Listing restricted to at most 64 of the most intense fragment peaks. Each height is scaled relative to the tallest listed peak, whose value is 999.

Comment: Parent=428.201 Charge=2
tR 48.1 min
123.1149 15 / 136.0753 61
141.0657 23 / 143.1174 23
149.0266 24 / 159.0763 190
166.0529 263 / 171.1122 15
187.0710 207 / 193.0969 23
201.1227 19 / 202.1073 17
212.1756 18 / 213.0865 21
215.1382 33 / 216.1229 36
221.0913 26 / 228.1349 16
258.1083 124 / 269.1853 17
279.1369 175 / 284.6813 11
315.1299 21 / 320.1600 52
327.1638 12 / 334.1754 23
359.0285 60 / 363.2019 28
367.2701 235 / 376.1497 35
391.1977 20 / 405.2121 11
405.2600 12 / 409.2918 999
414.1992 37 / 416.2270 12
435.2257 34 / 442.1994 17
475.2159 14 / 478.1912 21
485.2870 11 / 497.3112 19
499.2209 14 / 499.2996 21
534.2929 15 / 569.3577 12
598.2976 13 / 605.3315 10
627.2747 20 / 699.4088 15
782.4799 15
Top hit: DAAVGYIM(+15.99) [99%]
Formula: C37H58N8O13S | Bond coverage: 6 of 7 | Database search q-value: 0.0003 | Source protein: Translation initiation factor eIF2B subunit alpha (EIF2B1, Q14232) | Residues: 180-187 | Protein's organism: Homo sapiens
Peak annotations:
123.1149 15 none / 136.0753 61 immonium Y
141.0657 23 none / 143.1174 23 none
149.0266 24 none / 159.0763 190 a2
166.0529 263 y1 / 171.1122 15 none
187.0710 207 b2 / 193.0969 23 none
201.1227 19 none / 202.1073 17 none
212.1756 18 none / 213.0865 21 none
215.1382 33 y2-CH4SO / 216.1229 36 none
221.0913 26 none / 228.1349 16 AVG internal
258.1083 124 b3 / 269.1853 17 none
279.1369 175 y2 / 284.6813 11 none
315.1299 21 none / 320.1600 52 VGY internal
327.1638 12 none / 334.1754 23 GYI internal
359.0285 60 none / 363.2019 28 none
367.2701 235 none / 376.1497 35 none
391.1977 20 AVGY internal / 405.2121 11 none
405.2600 12 none / 409.2918 999 none
414.1992 37 b5 / 416.2270 12 none
435.2257 34 y4-CH4SO / 442.1994 17 y3
475.2159 14 none / 478.1912 21 none
485.2870 11 none / 497.3112 19 none
499.2209 14 y4 / 499.2996 21 none
534.2929 15 y5-CH4SO / 569.3577 12 none
598.2976 13 none / 605.3315 10 y6-CH4SO
627.2747 20 none / 699.4088 15 none
782.4799 15 none

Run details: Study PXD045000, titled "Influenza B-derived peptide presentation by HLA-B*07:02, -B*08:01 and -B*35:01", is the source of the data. The analysed material came from Homo sapiens. The analysis was done without digesting the sample with a protease. Instrument for these spectra: Q Exactive.